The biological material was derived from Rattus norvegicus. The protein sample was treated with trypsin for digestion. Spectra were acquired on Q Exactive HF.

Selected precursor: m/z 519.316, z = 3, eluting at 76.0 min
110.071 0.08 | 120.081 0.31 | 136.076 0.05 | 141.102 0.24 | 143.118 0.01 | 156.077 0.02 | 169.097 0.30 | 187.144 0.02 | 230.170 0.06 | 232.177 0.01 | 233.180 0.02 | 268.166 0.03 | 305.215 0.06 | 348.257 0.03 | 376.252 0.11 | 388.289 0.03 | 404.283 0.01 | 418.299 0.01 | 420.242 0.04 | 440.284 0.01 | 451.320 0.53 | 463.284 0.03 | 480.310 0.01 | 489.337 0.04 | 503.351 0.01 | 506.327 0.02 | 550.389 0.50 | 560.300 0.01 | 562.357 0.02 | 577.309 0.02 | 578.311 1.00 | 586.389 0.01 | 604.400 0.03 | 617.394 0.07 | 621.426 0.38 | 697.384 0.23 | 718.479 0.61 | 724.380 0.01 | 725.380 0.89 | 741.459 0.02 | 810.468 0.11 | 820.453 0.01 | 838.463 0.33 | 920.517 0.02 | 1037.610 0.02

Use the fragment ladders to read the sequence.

The precursor is at m/z 519.316, its charge is 3+, and its neutral mass is 1554.926 Da.

From the C-terminus, the y series, with water plus one proton (19.018) as its origin:
y1 451.320: +432.302 = K(+304.21)
y2 550.389: +99.069 = V
y3 621.426: +71.037 = A
y4 718.479: +97.053 = P
Subtract the last y ion from the whole peptide (MH+): 837.45 = residues left unassigned

b series | from N-terminus | start H+ (1.007):
b1 376.252: +375.245 = A with the terminal +304.21
b2 463.284: +87.032 = S
b3 578.311: +115.027 = D
b4 725.380: +147.069 = F
b5 838.463: +113.083 = L/I

The spectrum matches (tmtpro)-ASDFLPAVK(tmtpro), whose calculated mass is 1554.927 Da. These steps cannot tell L from I.

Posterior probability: 99%
Annotated peaks: 578.31 -> b3; 725.38 -> b4; 718.48 -> y4; 451.32 -> y1; 550.39 -> y2; 621.43 -> y3; 838.46 -> b5; 120.08 -> imm(F); 169.10 -> int(PA); 141.10 -> int(PA-28); 697.38 -> a4; 376.25 -> b1; 810.47 -> a5; 305.22 -> intact tag; 268.17 -> int(PAV); 463.28 -> b2; 604.40 -> y3-17; 348.26 -> a1; 560.30 -> b3-18; 820.45 -> b5-18